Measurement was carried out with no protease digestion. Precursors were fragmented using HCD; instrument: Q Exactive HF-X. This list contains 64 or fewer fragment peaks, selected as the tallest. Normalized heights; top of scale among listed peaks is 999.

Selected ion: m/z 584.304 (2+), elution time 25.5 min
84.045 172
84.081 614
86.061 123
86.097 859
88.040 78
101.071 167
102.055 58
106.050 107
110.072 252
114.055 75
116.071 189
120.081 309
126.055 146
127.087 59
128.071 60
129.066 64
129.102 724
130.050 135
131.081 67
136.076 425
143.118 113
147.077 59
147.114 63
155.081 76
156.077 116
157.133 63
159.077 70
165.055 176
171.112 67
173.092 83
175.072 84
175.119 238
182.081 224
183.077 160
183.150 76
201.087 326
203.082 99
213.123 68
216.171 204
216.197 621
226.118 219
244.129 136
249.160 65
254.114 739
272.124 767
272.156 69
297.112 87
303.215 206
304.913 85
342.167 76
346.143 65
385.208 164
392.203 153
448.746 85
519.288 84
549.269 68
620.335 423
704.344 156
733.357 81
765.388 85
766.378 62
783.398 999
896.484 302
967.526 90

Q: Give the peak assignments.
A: y1 175.119; y2 303.215; y4 519.288; y5 620.335; y6 783.398; y6²⁺ 392.203; y7 896.484; y7²⁺ 448.746; y8 967.526; b1 114.055; b2 201.087; b3 272.124; b4 385.208; y6-H2O 765.388; y6-NH3 766.378; b2-H2O 183.077; b3-H2O 254.114; a1 86.061; a2 173.092; a3 244.129; internal SA-CO 131.081; internal SA 159.077; imm. E-H2O 84.045; imm. K-NH3 84.081; imm. L/I 86.097; imm. E 102.055; imm. Y 136.076

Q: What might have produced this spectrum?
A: [+42.0106]-ASAIYTSEKR, probability 99%

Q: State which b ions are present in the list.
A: b1, b2, b3 and b4.